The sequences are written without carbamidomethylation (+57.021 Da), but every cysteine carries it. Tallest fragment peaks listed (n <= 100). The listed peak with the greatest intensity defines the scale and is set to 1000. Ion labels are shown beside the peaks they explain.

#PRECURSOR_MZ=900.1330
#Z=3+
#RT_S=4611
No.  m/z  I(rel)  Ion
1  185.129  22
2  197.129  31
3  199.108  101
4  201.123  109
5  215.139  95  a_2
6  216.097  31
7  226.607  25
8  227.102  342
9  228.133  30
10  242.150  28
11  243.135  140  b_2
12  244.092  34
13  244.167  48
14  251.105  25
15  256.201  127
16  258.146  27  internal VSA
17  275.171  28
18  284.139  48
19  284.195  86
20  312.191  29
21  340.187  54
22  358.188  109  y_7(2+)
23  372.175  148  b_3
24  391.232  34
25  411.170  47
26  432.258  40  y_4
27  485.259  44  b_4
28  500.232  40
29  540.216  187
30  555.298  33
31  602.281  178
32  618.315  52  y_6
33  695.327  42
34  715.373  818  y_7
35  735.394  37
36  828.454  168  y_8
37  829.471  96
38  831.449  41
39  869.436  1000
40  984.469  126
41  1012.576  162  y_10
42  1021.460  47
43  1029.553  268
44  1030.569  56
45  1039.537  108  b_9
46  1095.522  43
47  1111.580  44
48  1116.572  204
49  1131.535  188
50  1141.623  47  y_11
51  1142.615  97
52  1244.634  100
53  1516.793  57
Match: LEEISPWLAAMTNTEIALPGEVSAR (90%)
Mods: none
Chemical formula: C119H192N30O39S
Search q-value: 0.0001
Organism: Homo sapiens
Order not shown by the fragments: L1-E2, S5-A9, A10-T14, I16-A17, G20-E21, V22-R25

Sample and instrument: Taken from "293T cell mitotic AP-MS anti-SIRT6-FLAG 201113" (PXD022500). The sample material stems from Homo sapiens. The sample: strain: HEK293T; material: cells; treatment: paclitaxel (mitotic arrest); time: mitosis; medium: DMEM with 10% fetal bovine serum; extract: anti-FLAG immunoprecipitation, in-gel digest. The digest was prepared with trypsin. Run on Q Exactive HF, fragmented with HCD.